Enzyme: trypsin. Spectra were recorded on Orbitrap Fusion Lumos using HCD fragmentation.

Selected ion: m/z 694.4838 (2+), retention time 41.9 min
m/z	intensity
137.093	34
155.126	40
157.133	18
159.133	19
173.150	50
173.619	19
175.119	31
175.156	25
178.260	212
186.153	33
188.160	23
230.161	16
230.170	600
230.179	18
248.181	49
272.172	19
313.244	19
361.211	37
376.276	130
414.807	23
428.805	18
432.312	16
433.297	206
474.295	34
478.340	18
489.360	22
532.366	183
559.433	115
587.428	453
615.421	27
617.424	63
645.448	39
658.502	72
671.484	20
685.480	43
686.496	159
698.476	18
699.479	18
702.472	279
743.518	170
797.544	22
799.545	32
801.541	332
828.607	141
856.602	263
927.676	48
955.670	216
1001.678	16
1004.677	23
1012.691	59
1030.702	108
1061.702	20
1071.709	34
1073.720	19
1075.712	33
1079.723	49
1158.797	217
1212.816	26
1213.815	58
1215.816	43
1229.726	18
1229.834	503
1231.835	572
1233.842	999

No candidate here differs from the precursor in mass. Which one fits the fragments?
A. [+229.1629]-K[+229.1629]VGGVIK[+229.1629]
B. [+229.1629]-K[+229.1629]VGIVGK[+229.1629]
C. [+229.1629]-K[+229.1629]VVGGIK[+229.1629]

B, i.e. [+229.1629]-K[+229.1629]VGIVGK[+229.1629]. A count of matched b and y ions gives 9 for A, 14 for B and 7 for C.

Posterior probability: 0.99
Assignments:
y_1 376.276
y_2 433.297
y_3 532.366
y_4 645.448
y_5 702.472
y_6 801.541
b_1 587.428
b_2 686.496
b_3 743.518
b_4 856.602
b_4++ 428.805
b_5 955.670
b_5++ 478.340
b_6 1012.691
a_1 559.433
a_2 658.502
a_4 828.607
a_5 927.676
precursor-H2O++ 685.480
whole tag 230.170